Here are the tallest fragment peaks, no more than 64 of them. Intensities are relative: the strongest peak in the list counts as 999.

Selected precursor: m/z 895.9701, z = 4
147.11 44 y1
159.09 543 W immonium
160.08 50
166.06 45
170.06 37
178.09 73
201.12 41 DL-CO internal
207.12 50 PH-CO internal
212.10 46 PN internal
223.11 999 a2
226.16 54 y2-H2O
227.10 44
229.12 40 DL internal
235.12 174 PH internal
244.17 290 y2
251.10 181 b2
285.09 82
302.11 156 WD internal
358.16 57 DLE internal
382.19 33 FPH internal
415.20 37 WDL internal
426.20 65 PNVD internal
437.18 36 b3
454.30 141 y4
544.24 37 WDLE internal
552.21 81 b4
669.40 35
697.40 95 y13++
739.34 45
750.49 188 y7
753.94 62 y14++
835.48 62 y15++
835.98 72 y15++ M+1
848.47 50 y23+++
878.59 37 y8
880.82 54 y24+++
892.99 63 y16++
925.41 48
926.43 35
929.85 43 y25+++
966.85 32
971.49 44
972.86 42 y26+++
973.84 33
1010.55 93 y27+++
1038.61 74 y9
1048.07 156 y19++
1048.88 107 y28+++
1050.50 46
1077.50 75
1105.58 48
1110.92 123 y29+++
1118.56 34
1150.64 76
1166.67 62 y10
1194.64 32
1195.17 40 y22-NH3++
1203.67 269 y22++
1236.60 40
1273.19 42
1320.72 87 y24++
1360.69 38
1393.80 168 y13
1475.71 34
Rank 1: SYWDLEFPHPTLPNVDYIGGLQC(cam)KPAKPLPK, 0.90
Formula: C168H250N40O45S
Share of listed intensity explained: 83%
Bond coverage: 20 of 30
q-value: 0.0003
Observed mass: 3579.851 Da

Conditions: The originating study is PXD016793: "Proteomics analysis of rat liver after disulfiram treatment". This sample is of Rattus norvegicus origin. Liver homogenized in sodium deoxycholate buffer, reduced/alkylated (TCEP, chloroacetamide), trypsin digested, SDB-RPS StageTip cleanup; nanoLC C18 120 min gradient, Q Exactive HF-X DDA top20 HCD positive mode; MaxQuant LFQ. Sample conditions: strain: Sprague-Dawley; material: liver; treatment: disulfiram; dose: 100 mg/kg body weight; medium: standard diet; time: 12 weeks. Cleaved with trypsin. The method of fragmentation was HCD.